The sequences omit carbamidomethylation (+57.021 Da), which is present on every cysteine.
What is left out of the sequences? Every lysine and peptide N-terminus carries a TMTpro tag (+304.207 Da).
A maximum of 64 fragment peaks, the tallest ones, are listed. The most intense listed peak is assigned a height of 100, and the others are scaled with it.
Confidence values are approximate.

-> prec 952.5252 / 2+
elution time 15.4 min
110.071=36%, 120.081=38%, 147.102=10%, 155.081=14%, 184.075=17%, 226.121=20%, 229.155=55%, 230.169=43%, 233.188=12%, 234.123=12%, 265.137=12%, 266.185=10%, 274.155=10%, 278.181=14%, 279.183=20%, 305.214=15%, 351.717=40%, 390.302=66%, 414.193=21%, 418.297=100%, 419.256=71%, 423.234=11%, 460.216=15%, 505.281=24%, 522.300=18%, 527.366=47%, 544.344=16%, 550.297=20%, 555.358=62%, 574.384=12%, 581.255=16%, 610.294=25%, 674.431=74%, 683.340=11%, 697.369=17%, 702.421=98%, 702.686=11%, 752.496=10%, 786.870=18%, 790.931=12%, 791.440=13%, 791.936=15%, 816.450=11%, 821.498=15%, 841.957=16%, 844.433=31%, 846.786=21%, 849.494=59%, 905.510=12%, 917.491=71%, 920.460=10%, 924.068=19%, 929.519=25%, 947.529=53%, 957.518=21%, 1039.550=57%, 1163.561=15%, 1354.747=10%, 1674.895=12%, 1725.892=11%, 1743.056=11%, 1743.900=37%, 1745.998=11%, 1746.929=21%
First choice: NMFFIPSGLAVFTR
Confidence: 99%
Mods: only the fixed ones
Molecular formula: C84[13C]7H139N19[15N]2O21S
Bonds covered: 7 of 13
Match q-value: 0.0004
Source protein: Constitutive coactivator of peroxisome proliferator-activated receptor gamma (FAM120B, Q96EK7)
Residues: 129-142
Marked peaks:
419.256 → b1
947.529 → y9
120.081 → F immonium
844.433 → b4
929.519 → y9-H2O
505.281 → y4-NH3
957.518 → b5
550.297 → b2
522.300 → y4
697.369 → b3
305.214 → intact tag
423.234 → y3
1354.747 → y12

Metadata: The sample originates from Homo sapiens. Conditions of this sample: run type: fraction series; material: spinal cord tissue; extract: high-pH reversed-phase peptide fraction; fraction: 55. The proteins underwent trypsin digestion. Instrument = Orbitrap Astral; fragmentation = HCD.